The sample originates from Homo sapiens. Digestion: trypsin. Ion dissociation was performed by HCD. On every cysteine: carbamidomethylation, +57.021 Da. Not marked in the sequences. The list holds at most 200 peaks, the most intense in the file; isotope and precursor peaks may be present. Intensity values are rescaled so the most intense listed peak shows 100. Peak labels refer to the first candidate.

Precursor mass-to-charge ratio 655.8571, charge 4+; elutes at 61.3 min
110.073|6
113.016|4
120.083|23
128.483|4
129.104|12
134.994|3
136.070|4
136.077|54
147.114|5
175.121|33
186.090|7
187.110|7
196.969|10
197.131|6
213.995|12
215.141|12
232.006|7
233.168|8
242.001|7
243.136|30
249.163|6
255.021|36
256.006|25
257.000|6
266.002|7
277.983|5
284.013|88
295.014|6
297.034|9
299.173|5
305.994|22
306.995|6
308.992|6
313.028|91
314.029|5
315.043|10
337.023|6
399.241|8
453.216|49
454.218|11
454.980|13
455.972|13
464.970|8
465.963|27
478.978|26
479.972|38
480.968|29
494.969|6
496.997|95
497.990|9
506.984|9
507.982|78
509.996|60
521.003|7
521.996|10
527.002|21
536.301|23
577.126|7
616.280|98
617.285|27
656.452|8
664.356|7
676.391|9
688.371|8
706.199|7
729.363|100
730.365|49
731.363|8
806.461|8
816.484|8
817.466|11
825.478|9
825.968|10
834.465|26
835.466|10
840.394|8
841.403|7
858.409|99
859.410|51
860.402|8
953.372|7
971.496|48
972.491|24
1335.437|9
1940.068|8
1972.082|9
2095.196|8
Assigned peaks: 110.073: imm H | 120.083: imm F | 136.077: imm Y | 175.121: y(1) | 299.173: int(QGI) | 399.241: b(3) | 453.216: y(3) | 454.218: y(3) iso1 | 536.301: b(4) | 616.280: y(4) | 617.285: y(4) iso1 | 664.356: b(5) | 676.391: b(11)^2 | 729.363: y(5) | 730.365: y(5) iso1 | 731.363: y(5) iso2 | 825.478: b(14)^2 | 834.465: b(7) | 835.466: b(7) iso1 | 840.394: y(6)-H2O | 841.403: y(6)-H2O iso1 | 858.409: y(6) | 859.410: y(6) iso1 | 971.496: y(7) | 972.491: y(7) iso1
Rank 1: RLEHQGIKIEFIGQIELYYDR (prob. 99%)
Modified residues: none; Molecular formula: C120H186N32O34; Monoisotopic mass: 2619.3809 Da; Share of listed intensity explained: 43%; Cleavages seen: 11 of 20; Species: Homo sapiens; Precursor neutral mass: 2619.399 Da